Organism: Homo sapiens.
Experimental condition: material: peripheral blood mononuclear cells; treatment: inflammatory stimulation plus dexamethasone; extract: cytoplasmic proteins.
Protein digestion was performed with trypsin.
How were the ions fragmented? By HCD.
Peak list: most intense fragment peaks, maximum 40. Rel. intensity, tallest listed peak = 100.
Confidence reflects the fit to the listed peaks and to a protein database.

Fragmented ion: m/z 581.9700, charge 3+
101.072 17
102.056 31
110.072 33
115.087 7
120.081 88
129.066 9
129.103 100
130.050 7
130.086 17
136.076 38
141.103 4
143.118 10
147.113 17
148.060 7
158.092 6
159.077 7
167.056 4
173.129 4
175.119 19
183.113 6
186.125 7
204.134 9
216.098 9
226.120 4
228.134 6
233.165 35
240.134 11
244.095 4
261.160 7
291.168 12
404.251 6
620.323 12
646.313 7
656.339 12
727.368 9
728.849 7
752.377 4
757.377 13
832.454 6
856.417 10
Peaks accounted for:
- y1, 147.113
- y2, 204.134
- y3, 291.168
- y4, 404.251
- y6, 620.323
- y7, 757.377
- b2, 261.160
- b12++, 727.368
- y1-H2O, 129.103
- y1-NH3, 130.086
- y2-H2O, 186.125
- a2, 233.165
- NE-CO internal, 216.098
- LN internal, 228.134
- NE internal, 244.095
- immonium Q, 101.072
- immonium E, 102.056
- immonium H, 110.072
- immonium F, 120.081
Possible identities: {"FLNEQKNLHSEISGK": 0.99}
PTMs: none | Elemental formula: C76H122N22O25 | Monoisotopic mass: 1742.8951 Da | Protein match: Desmoplakin (DSP, P15924) | Taxon: Homo sapiens | Order not shown by the fragments: F1-L2, N3-L8, S10-E11